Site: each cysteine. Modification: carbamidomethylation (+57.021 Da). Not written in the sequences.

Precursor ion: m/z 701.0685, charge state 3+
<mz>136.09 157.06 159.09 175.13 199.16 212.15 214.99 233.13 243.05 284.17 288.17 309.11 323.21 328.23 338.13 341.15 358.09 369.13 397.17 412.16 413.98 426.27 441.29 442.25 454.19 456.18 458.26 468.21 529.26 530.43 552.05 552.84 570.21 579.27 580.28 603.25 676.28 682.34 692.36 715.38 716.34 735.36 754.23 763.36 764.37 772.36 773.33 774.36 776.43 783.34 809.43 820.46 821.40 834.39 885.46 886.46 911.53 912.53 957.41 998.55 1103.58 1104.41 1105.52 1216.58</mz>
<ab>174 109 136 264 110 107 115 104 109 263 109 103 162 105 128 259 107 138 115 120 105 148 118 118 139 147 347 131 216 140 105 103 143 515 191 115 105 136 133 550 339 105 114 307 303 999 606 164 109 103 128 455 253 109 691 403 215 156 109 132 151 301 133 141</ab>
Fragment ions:
| m/z | ion |
|---|---|
| 157.06 | y1-H2O |
| 159.09 | W immonium |
| 175.13 | y1 |
| 233.13 | b2-H2O |
| 288.17 | y2 |
| 338.13 | b3 |
| 458.26 | y4 |
| 529.26 | y5 |
| 579.27 | b5 |
| 580.28 | b5 13C |
| 692.36 | b6 |
| 715.38 | y6 |
| 735.36 | a7 |
| 763.36 | b7 |
| 772.36 | y7 |
| 773.33 | y7 13C |
| 820.46 | b8 |
| 821.40 | b8 13C |
| 885.46 | y8 |
| 886.46 | y8 13C |
| 998.55 | y9 |
| 1103.58 | b11 |
| 1216.58 | b12 |
Proposed peptides:
- HISLQLAGPGEILGWAGLLR - secure
PTMs: none
Formula: C97H157N27O25
Calculated mass: 2100.1844 Da
Mass error: -0.3 ppm
Intensity explained: 54%
Cleavages seen: 13 of 19
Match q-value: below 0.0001
Organism: Trichodesmium erythraeum
Observed mass: 2100.184 Da
Residues whose order the peaks leave open: H1-S3, L4-Q5, P9-E11, G17-L18

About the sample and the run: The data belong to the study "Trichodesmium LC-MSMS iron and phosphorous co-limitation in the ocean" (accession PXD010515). The sample material stems from Trichodesmium erythraeum IMS101. The sample: strain: IMS101. For digestion, trypsin was used. The peptides were measured on Orbitrap Fusion. Expect fragment mass errors of up to 0.5 m/z.